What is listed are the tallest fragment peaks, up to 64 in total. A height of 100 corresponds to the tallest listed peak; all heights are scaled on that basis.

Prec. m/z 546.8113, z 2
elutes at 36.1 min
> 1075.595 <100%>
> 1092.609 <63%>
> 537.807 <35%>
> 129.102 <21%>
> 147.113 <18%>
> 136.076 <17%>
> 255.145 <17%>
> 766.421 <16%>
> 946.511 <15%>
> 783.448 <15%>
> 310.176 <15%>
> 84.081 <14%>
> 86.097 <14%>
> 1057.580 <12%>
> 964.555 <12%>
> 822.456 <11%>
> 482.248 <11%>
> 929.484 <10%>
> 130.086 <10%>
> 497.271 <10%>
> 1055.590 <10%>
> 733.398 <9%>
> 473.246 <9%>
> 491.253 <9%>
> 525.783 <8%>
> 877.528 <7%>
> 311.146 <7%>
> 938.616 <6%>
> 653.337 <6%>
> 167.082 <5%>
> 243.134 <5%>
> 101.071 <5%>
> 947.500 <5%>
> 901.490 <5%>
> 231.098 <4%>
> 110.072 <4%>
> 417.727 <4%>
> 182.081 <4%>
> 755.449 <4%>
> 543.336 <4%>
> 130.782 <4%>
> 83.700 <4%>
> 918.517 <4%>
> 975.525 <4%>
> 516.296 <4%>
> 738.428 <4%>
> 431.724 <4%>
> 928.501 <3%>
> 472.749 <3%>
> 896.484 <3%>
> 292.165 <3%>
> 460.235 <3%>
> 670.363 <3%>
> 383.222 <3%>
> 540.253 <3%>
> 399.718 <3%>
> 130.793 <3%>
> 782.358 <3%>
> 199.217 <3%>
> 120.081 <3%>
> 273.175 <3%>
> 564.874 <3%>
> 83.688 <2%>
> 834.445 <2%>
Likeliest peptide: QSNARLLYK - 99%
PTMs: none | Formula: C48H81N15O14 | Matched intensity: 50% | Cleavages seen: 5 of 8 | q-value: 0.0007 | From protein: Aryl hydrocarbon receptor (AHR, P35869) | Stretches of unproven order: N3-L6
Peak identities: imm. K-NH3 at 84.081 | imm. L/I at 86.097 | a1 at 101.071 | y1-H2O at 129.102 | y1-NH3 at 130.086 | imm. Y at 136.076 | y1 at 147.113 | y2-H2O at 292.165 | y2 at 310.176 | b7-H2O++ at 383.222 | prec-H2O++ at 537.807 | b5-NH3 at 540.253 | b6-NH3 at 653.337 | b6 at 670.363 | a7 at 755.449 | b7-NH3 at 766.421 | b7 at 783.448 | y7 at 877.528 | a8 at 918.517 | b8-H2O at 928.501 | b8-NH3 at 929.484 | b8 at 946.511 | y8 at 964.555 | prec at 1092.609

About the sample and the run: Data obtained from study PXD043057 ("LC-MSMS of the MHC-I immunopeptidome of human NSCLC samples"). Sample from Homo sapiens. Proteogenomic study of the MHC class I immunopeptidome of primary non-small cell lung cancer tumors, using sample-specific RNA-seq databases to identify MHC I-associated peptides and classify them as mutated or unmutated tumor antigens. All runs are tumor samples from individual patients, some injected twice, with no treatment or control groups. The sample: material: lung tumor tissue; clinical group: non-small cell lung carcinoma; extract: MHC class I immunoprecipitation (W6/32), eluted peptides. Digestion protocol: none (no protease). Recorded on orbitrap.